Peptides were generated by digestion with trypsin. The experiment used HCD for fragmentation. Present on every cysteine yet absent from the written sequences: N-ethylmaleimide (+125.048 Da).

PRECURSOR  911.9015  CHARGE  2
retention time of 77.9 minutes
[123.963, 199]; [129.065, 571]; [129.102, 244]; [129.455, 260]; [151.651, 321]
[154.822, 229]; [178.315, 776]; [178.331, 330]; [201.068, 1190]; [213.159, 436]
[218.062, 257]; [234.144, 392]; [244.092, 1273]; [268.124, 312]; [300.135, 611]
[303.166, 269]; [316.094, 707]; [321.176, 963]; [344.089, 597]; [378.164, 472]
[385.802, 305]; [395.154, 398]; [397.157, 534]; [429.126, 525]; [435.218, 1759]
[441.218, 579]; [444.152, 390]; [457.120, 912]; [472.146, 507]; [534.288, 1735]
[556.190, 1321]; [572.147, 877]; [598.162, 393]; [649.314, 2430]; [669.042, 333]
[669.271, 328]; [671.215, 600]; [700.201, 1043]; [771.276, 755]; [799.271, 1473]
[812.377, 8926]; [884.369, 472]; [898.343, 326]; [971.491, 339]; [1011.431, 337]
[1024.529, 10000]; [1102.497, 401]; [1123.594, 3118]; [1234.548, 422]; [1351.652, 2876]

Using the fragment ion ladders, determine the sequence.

The neutral mass of the precursor (m/z 911.9015, 2+) is 1821.788 Da.

y fragments, read from the C-terminus, starting with one water and one proton (19.018):
y2 234.144: +215.126 = a gap (could be K + S, in either order)
y3 321.176: +87.032 = S
y4 435.218: +114.042 = N
y5 534.288: +99.070 = V
y6 649.314: +115.026 = D
y7 812.377: +163.063 = Y
y9 1024.529: +212.152 = a gap (could be L/I + V, in either order)
y10 1123.594: +99.065 = V
y11 1351.652: +228.058 = C(+125.05)
Beyond the last y ion, up to the whole peptide (MH+): 471.14 = a stretch that the mass alone does not identify

From the N-terminus, the b series, with one proton (1.007) as its origin:
b(n) 129.065: +128.058 = a gap (could be Q, or A + G, in either order)
b(n) 244.092: +115.027 = D
b(n) 472.146: +228.054 = C(+125.05)
b(n) 700.201: +228.055 = C(+125.05)
b(n) 799.271: +99.070 = V
b(n) 1011.431: +212.160 = a gap (could be L/I + V, in either order)

What the steps support is <gap 128.058>DCCV<gap 212.160>YDVNS<gap 215.126>; they leave the rest open.

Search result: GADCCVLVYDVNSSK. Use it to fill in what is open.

The gap of 128.058 is GA, calculated 128.059.
The gap of 212.160 is LV, calculated 212.152.
The gap of 215.126 is SK, calculated 215.127.
The whole peptide comes to 1821.791 Da, against 1821.788 measured.

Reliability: firm
Annotated peaks: b(2)+ (129.065), y(1)-H2O+ (129.102), int. VL (213.159), y(2)+ (234.144), b(3)+ (244.092), y(3)-H2O+ (303.166), int. DC-CO (316.094), y(3)+ (321.176), int. DC (344.089), int. VYD (378.164), int. CC-CO (429.126), y(4)+ (435.218), int. CVL (441.218), a(4)+ (444.152), int. CC (457.120), b(4)+ (472.146), y(5)+ (534.288), int. CCV (556.190), int. DCC (572.147), y(6)+ (649.314), int. CCVL (669.271), int. DCCV (671.215), b(5)+ (700.201), a(6)+ (771.276), b(6)+ (799.271), y(7)+ (812.377), b(8)+ (1011.431), y(9)+ (1024.529), y(10)+ (1123.594), y(11)+ (1351.652)